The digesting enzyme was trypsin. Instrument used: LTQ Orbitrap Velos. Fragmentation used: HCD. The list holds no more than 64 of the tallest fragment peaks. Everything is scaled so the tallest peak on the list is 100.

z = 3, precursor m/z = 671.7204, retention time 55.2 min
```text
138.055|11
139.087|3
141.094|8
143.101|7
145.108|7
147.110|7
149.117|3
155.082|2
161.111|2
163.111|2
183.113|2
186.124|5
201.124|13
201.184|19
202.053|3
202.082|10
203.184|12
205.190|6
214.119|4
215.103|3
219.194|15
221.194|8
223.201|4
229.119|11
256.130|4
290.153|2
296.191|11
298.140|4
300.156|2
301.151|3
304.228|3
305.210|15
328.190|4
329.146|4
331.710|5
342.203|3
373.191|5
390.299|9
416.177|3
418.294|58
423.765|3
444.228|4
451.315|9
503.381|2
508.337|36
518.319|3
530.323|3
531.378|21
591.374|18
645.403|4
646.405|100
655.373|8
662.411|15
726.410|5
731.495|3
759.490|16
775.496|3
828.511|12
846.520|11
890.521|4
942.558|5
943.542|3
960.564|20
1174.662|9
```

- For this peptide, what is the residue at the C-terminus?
  Lysine (K).

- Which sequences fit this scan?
  (+304.21)-ILDISNVDLAM(+15.99)GK(+304.21)
Confidence: confident

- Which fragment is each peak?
  - internal-IS-H2O, 183.113
- internal-NV-CO, 186.124
- internal-IS, 201.124
- internal-SN, 202.082
- internal-NV, 214.119
- internal-VD, 215.103
- internal-LD, 229.119
- y3-CH4SO++, 296.191
- internal-DLA, 300.156
- internal-SNV, 301.151
- tag ion, 305.210
- y3++, 328.190
- internal-NVD, 329.146
- internal-LDI, 342.203
- a1+, 390.299
- internal-SNVD, 416.177
- b1+, 418.294
- y1+, 451.315
- a2+, 503.381
- y2+, 508.337
- b2+, 531.378
- y3-CH4SO+, 591.374
- b3+, 646.405
- y3+, 655.373
- y4-CH4SO+, 662.411
- y4+, 726.410
- a4+, 731.495
- b4+, 759.490
- y5-CH4SO+, 775.496
- b5-H2O+, 828.511
- b5+, 846.520
- y6-CH4SO+, 890.521
- b6-H2O+, 942.558
- b6-NH3+, 943.542
- b6+, 960.564
- b8+, 1174.662

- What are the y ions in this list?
  y1, y2, y3 and y4.